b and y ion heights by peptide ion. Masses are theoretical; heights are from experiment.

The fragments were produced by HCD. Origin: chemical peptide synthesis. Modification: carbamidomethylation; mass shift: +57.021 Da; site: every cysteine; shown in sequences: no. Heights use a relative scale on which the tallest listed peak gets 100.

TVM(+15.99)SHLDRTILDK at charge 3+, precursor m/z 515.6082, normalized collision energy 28
147.113 [10] "y1", 201.123 [17] "b2", 262.140 [5] "y2", 373.232 [2] "y6(2+)", 375.224 [3] "y3",
487.287 [1] "y8(2+)", 555.817 [6] "y9(2+)", 599.333 [22] "y10(2+)", 672.851 [100] "y11(2+)", 699.856 [9] "b12(2+)",
722.385 [6] "y12(2+)", 745.457 [1] "y6", 860.484 [3] "y7", 973.568 [1] "y8"

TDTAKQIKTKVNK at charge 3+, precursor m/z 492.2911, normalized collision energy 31
147.113 [9] "y1", 217.082 [47] "b2", 261.156 [9] "y2", 318.130 [5] "b3", 360.224 [6] "y3",
488.319 [5] "y4", 543.853 [19] "y9(2+)", 558.325 [3] "b10(2+)", 579.372 [26] "y10(2+)", 589.367 [20] "y5",
607.859 [4] "b11(2+)", 629.896 [100] "y11(2+)", 645.320 [5] "b6", 664.880 [10] "b12(2+)", 687.409 [40] "y12(2+)",
717.462 [9] "y6", 758.404 [7] "b7", 830.546 [5] "y7", 958.604 [6] "y8"

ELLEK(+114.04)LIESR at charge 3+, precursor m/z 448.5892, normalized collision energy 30
175.119 [10] "y1", 243.134 [27] "b2", 252.642 [6] "y4(2+)", 262.151 [40] "y2", 391.194 [100] "y3",
430.253 [11] "y6(2+)", 485.261 [20] "b4", 494.775 [3] "y7(2+)", 504.278 [85] "y4", 551.317 [7] "y8(2+)",
617.362 [35] "y5", 727.398 [2] "b5", 840.483 [3] "b6", 859.500 [5] "y6", 988.542 [2] "y7"

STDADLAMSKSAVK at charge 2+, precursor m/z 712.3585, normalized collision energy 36
147.113 [72] "y1", 189.087 [65] "b2", 246.181 [19] "y2", 304.114 [72] "b3", 317.218 [10] "y3",
375.151 [24] "b4", 375.713 [5] "y7(2+)", 404.250 [32] "y4", 490.178 [40] "b5", 532.345 [17] "y5",
603.262 [10] "b6", 618.319 [8] "y12(2+)", 619.377 [55] "y6", 674.299 [7] "b7", 750.418 [71] "y7",
821.455 [100] "y8", 934.539 [39] "y9", 1049.566 [34] "y10", 1120.603 [23] "y11"

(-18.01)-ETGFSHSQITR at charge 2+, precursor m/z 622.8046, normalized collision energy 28
175.119 [23] "y1", 213.087 [1] "b2", 276.167 [26] "y2", 371.204 [42] "y6(2+)", 389.251 [19] "y3",
414.720 [41] "y7(2+)", 417.177 [10] "b4", 488.254 [10] "y8(2+)", 504.209 [11] "b5", 516.765 [20] "y9(2+)",
517.309 [20] "y4", 535.749 [2] "b10(2+)", 567.289 [2] "y10(2+)", 604.341 [100] "y5", 641.268 [26] "b6",
728.300 [10] "b7", 741.400 [39] "y6", 828.432 [33] "y7", 856.358 [11] "b8", 969.442 [10] "b9",
1070.490 [4] "b10"

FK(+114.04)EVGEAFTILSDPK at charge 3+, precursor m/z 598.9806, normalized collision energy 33
147.113 [8] "y1", 244.166 [100] "y2", 359.193 [5] "y3", 390.214 [4] "b2", 402.698 [2] "b6(2+)",
438.217 [4] "b7(2+)", 446.225 [18] "y4", 519.256 [4] "b3", 559.309 [47] "y5", 562.275 [5] "b9(2+)",
618.325 [5] "b4", 672.393 [32] "y6", 675.346 [6] "b5", 773.440 [39] "y7", 804.389 [22] "b6",
875.426 [38] "b7", 920.509 [10] "y8", 1022.494 [9] "b8", 1123.542 [8] "b9", 1236.626 [2] "b10"

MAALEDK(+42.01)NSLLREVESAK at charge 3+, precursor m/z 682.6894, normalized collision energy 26
147.113 [2] "y1", 203.085 [19] "b2", 274.122 [22] "b3", 305.182 [3] "y3", 387.206 [3] "b4",
623.344 [4] "y11(2+)", 708.396 [11] "y12(2+)", 757.388 [2] "b13(2+)", 765.910 [32] "y13(2+)", 830.431 [86] "y14(2+)",
886.973 [56] "y15(2+)", 922.492 [100] "y16(2+)", 958.010 [48] "y17(2+)"

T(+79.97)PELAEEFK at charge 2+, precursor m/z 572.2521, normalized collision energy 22
147.113 [9] "y1", 279.074 [14] "b2", 294.181 [40] "y2", 408.117 [9] "b3", 423.224 [24] "y3",
481.745 [82] "y8(2+)", 521.201 [10] "b4", 552.266 [20] "y4", 623.304 [55] "y5", 736.388 [57] "y6",
865.430 [44] "y7", 962.483 [100] "y8"

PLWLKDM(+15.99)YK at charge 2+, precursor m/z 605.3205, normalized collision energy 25
147.113 [12] "y1", 211.144 [73] "b2", 310.176 [6] "y2", 397.223 [43] "b3", 457.212 [18] "y3",
500.252 [99] "y7(2+)", 510.307 [22] "b4", 532.268 [3] "b8(2+)", 556.794 [53] "y8(2+)", 572.238 [30] "y4",
638.402 [7] "b5", 700.333 [44] "y5", 753.429 [12] "b6", 813.417 [49] "y6", 900.465 [3] "b7",
999.497 [100] "y7", 1063.528 [7] "b8", 1112.581 [10] "y8"

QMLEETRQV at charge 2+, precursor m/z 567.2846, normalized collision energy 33
118.086 [2] "y1", 246.145 [3] "y2", 260.106 [11] "b2", 373.190 [5] "b3", 402.246 [9] "y3",
444.716 [1] "b7(2+)", 503.294 [41] "y4", 508.745 [14] "b8(2+)", 632.336 [60] "y5", 761.379 [78] "y6",
874.463 [100] "y7", 888.424 [1] "b7", 1005.503 [16] "y8"

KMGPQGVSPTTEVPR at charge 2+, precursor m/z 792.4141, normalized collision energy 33
175.119 [51] "y1", 260.143 [4] "b2", 272.172 [24] "y2", 317.164 [4] "b3", 371.240 [17] "y3",
500.283 [4] "y4", 601.330 [5] "y5", 607.298 [4] "b12(2+)", 634.336 [12] "y12(2+)", 662.846 [5] "y13(2+)",
698.365 [13] "b7", 705.358 [5] "b14(2+)", 728.367 [12] "y14(2+)", 785.397 [10] "b8", 799.431 [60] "y7",
886.463 [100] "y8", 985.531 [19] "y9", 1042.553 [64] "y10", 1170.611 [10] "y11", 1213.588 [22] "b12",
1267.664 [17] "y12", 1312.657 [13] "b13", 1324.686 [31] "y13", 1455.726 [15] "y14"

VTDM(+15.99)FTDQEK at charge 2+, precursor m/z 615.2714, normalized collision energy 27
147.113 [13] "y1", 201.123 [64] "b2", 276.155 [12] "y2", 316.150 [16] "b3", 404.214 [16] "y3",
457.700 [20] "y7(2+)", 463.186 [14] "b4", 515.213 [38] "y8(2+)", 519.241 [27] "y4", 565.737 [76] "y9(2+)",
610.254 [5] "b5", 620.289 [58] "y5", 711.302 [2] "b6", 767.357 [69] "y6", 826.329 [3] "b7",
914.392 [32] "y7", 954.387 [2] "b8", 1029.419 [100] "y8", 1083.430 [3] "b9", 1130.467 [39] "y9"

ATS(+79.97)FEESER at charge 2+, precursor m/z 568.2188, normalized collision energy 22
173.092 [57] "b2", 175.119 [9] "y1", 304.162 [10] "y2", 325.143 [3] "y5(2+)", 340.090 [20] "b3",
391.194 [33] "y3", 398.677 [4] "y6(2+)", 482.176 [6] "y7(2+)", 520.236 [57] "y4", 532.700 [43] "y8(2+)",
616.201 [15] "b5", 649.279 [85] "y5", 745.244 [6] "b6", 796.347 [48] "y6", 963.346 [100] "y7",
1064.393 [4] "y8"